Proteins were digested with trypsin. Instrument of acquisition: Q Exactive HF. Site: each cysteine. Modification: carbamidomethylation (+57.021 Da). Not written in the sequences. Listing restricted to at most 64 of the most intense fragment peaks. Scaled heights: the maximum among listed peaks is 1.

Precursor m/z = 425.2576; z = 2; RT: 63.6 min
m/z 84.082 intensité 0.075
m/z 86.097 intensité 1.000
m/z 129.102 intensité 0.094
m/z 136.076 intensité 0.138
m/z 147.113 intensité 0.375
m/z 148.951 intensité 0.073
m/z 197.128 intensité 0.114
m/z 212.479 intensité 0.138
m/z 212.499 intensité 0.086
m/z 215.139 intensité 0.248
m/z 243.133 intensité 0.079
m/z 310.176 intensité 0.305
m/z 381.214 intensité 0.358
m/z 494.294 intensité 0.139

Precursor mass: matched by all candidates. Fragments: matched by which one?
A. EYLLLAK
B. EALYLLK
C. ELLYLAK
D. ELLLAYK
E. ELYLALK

D.

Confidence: secure, 99%
Marked peaks: y1 (147.113), y2 (310.176), y3 (381.214), y4 (494.294), b2 (243.133), y1-H2O (129.102), a2 (215.139), immonium K-NH3 (84.082), immonium L/I (86.097), immonium Y (136.076)